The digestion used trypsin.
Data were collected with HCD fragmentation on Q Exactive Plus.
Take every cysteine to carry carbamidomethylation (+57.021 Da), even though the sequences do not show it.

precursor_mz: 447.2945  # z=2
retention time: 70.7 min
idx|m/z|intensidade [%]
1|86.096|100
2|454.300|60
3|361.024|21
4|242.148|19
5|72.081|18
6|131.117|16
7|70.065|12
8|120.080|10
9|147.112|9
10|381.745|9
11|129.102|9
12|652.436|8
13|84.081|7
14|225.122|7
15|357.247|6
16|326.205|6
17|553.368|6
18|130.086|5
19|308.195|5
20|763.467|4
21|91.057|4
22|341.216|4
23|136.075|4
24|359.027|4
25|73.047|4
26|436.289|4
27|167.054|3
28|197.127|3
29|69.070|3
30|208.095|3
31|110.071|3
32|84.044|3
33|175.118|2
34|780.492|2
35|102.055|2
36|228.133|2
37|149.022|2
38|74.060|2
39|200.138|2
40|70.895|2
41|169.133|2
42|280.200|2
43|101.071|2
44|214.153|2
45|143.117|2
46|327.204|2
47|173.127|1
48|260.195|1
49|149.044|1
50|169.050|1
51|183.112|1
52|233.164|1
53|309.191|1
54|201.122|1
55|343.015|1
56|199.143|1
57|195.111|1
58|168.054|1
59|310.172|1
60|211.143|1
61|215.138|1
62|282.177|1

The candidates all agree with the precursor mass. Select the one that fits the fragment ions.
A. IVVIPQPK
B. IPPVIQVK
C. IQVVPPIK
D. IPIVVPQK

Candidate C, IQVVPPIK. The b and y ions that match come to 3 for A, 4 for B, 9 for C and 3 for D.

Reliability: 99%
Peak labels:
imm(P): 70.07
imm(V): 72.08
imm(Q-NH3): 84.04
imm(K-NH3): 84.08
imm(L/I): 86.10
imm(Q): 101.07
y1-H2O: 129.10
y1-NH3: 130.09
y1: 147.11
VP-CO internal: 169.13
PP internal: 195.11
VP internal: 197.13
VV internal: 199.14
QV-CO internal: 200.14
PI internal: 211.14
a2: 214.15
b2-NH3: 225.12
QV internal: 228.13
b2: 242.15
y2: 260.20
PPI internal: 308.20
b3: 341.22
y3: 357.25
y4-H2O: 436.29
y4: 454.30
y5: 553.37
y6: 652.44
y7-NH3: 763.47
y7: 780.49